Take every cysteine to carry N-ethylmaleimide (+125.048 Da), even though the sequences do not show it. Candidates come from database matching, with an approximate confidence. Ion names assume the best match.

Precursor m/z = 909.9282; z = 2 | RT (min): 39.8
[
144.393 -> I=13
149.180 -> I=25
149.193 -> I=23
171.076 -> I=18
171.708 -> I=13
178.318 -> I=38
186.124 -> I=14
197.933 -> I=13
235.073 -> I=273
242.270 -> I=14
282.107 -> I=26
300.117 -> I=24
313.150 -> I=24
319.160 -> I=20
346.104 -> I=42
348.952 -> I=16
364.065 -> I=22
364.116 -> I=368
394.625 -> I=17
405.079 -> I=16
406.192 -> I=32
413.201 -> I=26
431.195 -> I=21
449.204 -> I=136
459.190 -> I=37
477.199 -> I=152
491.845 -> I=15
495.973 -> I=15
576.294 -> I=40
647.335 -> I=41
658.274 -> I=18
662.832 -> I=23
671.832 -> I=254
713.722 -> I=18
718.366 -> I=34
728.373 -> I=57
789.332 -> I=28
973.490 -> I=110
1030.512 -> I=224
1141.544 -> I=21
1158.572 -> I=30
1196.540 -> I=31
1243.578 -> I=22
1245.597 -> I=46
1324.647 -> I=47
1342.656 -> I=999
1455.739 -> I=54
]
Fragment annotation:
| m/z | ion |
|---|---|
| 319.160 | y3 |
| 406.192 | y4 |
| 576.294 | y6 |
| 647.335 | y7 |
| 718.366 | y8 |
| 973.490 | y11 |
| 1030.512 | y12 |
| 1158.572 | y13 |
| 1245.597 | y14 |
| 1342.656 | y15 |
| 671.832 | y15(2+) |
| 1455.739 | y16 |
| 728.373 | y16(2+) |
| 235.073 | b2 |
| 364.116 | b3 |
| 477.199 | b4 |
| 1141.544 | y13-NH3 |
| 1324.647 | y15-H2O |
| 662.832 | y15-H2O(2+) |
| 171.076 | b2-CH4SO |
| 300.117 | b3-CH4SO |
| 346.104 | b3-H2O |
| 413.201 | b4-CH4SO |
| 459.190 | b4-H2O |
| 449.204 | a4 |
| 313.150 | internal PSQ |
First choice: M(ox)SEIPSQGPGTAAGLSGDK 0.99
PTMs: oxidation on M1
Formula: C74H123N21O30S
Calculated monoisotopic mass: 1817.8465 Da
Precursor error: -2.6 ppm
Share of listed intensity explained: 88%
Bond coverage: 12 of 18
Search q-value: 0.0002
Stretches of unproven order: M1-S2, P9-T11, G14-L15, G17-K19

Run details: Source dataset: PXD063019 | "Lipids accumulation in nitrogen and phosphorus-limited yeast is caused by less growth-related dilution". The study covers Yarrowia lipolytica and Rhodotorula toruloides. Recorded for this sample: strain: IFO0880; material: cells; method: label-free data-dependent acquisition, Orbitrap Fusion Lumos. The protease here was trypsin. For these spectra the fragmentation method was HCD.